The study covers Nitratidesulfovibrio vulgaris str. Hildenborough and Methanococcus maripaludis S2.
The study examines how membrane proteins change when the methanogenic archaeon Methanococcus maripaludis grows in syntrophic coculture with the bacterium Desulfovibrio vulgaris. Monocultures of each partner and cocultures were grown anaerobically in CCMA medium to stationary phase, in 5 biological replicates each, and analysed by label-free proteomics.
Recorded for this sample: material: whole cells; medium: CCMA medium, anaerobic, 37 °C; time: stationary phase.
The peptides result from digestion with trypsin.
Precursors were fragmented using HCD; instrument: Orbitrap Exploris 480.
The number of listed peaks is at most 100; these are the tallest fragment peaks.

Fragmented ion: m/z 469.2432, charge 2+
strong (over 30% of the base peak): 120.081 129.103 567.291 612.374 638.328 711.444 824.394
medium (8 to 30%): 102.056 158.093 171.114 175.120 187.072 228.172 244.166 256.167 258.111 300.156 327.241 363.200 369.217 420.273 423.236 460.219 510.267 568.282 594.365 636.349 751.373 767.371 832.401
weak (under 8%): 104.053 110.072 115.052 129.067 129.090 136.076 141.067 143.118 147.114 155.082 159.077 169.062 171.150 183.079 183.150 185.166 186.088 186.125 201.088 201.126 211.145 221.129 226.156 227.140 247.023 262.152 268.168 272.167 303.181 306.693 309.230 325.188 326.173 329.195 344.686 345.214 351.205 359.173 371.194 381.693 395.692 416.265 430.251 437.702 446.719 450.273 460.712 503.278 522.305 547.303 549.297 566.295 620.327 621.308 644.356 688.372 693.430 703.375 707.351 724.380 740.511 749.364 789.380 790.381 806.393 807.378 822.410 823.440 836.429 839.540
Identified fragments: [(824.394, "y8"), (638.328, "y6"), (567.291, "y5"), (120.081, "Imm-F"), (171.114, "b2"), (767.371, "y7"), (363.200, "y3"), (158.093, "y1-NH3"), (102.056, "Imm-E"), (300.156, "b3"), (175.120, "y1"), (510.267, "y4"), (258.111, "int(GEA)"), (143.118, "a2"), (262.152, "y2"), (749.364, "y7-H2O"), (371.194, "b4"), (621.308, "y6-NH3")]
Candidate: LGEAGFTSR
How sure: very strong
Elemental formula: C40H64N12O14 | Theoretical neutral mass: 936.4665 Da | Share of listed intensity explained: 38%
Likely co-fragmented peptide: VKVPGLTPK [z=2] - y1 147.114, b2 228.172, y2 244.166, b3 327.241, y3 345.214, y6 612.374, y7 711.444, y8 839.540